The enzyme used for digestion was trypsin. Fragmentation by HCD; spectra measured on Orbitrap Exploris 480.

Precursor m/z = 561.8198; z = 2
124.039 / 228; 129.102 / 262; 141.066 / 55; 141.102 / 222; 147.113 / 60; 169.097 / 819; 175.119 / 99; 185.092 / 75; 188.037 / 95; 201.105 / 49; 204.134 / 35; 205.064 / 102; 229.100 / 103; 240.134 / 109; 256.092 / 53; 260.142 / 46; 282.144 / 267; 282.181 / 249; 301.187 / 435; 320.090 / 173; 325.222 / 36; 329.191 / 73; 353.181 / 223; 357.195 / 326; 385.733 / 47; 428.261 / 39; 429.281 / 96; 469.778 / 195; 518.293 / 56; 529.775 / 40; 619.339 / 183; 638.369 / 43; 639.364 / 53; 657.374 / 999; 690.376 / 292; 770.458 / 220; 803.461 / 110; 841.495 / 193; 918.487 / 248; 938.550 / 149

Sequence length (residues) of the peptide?
Length: 11 residues.

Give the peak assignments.
y1 +K	147.113
y2 +G	204.134
y3 +P	301.187
y4 +K	429.281
y6 +PM	657.374
y6^2	329.191
y7 +L	770.458
y7^2	385.733
y8 +A	841.495
y9 +P	938.550
y9^2	469.778
b2 +[+42.0106]-AA	185.092
b3 +P	282.144
b4 +A	353.181
y1-H2O	129.102
internal AP-CO	141.102
internal AP	169.097
internal PM-CO	201.105
internal PM	229.100
internal APA	240.134
internal MK	260.142
internal PAL	282.181
internal PMK	357.195
internal PALPMK	638.369

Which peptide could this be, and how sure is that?
  [+42.0106]-AAPALPMKPGK (prob. 99%)

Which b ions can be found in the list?
b2, b3 and b4.

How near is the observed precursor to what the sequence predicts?
The m/z should be 561.8206 in theory, so the error is -1.5 ppm.

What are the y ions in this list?
y1, y2, y3, y4, y6, y7, y8 and y9.